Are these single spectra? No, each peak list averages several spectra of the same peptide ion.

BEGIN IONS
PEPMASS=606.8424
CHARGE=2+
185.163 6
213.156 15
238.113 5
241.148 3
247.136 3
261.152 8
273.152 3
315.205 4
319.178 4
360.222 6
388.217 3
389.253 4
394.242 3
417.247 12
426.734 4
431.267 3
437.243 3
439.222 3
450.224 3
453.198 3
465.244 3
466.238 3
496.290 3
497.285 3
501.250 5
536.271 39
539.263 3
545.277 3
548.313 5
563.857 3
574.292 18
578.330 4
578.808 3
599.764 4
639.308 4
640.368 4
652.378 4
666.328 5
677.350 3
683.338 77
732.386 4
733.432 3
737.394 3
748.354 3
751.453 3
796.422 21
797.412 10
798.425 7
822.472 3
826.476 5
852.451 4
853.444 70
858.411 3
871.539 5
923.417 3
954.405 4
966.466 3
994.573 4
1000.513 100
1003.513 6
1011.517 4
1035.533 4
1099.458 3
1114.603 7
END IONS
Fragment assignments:
439.222,y_3
536.271,y_4
683.338,y_5
796.422,y_6
853.444,y_7
1000.513,y_8
213.156,b_2
360.222,b_3
417.247,b_4
185.163,a_2
389.253,a_4
261.152,IF internal
465.244,FGIF internal
797.412,y_6 M+1
798.425,y_6 M+2
Top candidate: VIFGIFPTYR, very high, 99%
Matched intensity: 66% | Bonds covered: 6 of 9

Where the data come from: Sampled organism(s): Zea mays. Precursors were fragmented using CID.